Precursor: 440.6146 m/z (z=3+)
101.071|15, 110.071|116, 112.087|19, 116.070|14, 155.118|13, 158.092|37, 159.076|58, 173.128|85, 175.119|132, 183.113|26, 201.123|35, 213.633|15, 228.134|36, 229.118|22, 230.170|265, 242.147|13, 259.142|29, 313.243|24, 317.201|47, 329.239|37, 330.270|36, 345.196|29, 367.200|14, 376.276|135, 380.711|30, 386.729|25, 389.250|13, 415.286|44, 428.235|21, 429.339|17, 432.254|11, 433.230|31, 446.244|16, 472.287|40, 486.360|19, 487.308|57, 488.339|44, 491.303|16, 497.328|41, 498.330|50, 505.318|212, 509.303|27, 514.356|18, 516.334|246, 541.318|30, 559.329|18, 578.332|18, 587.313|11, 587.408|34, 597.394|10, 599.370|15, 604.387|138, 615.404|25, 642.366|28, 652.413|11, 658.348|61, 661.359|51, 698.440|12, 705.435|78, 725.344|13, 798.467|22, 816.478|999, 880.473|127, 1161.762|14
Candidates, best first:
* TGK(+229.16)VTVEK(+229.16)	firm, 99%
Elemental formula: C53[13C]8H108N12[15N]2O17; Precursor mass error: -0.5 ppm; Explained intensity: 34%; Cleavages seen: 6 of 7; Precursor neutral mass: 1318.822 Da
Marked peaks: [(376.276, "y1+"), (505.318, "y2+"), (604.387, "y3+"), (705.435, "y4+"), (1161.762, "y6+"), (159.076, "b2+"), (516.334, "b3+"), (615.404, "b4+"), (487.308, "y2-H2O+"), (597.394, "b4-H2O+"), (698.440, "b5-H2O+"), (488.339, "a3+"), (587.408, "a4+"), (514.356, "int GK(+229.16)V"), (230.170, "whole tag")]

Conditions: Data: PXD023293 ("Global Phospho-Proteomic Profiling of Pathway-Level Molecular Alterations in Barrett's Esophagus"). Source species: Homo sapiens. Recorded for this sample: material: esophageal biopsy; multiplexed: Barrett's esophagus, paired adjacent normal and non-Barrett's control biopsies. Enzyme used for proteolysis: trypsin. MS/MS acquired on Q Exactive HF-X. The software merged each recognised isotope cluster into one peak at charge 1.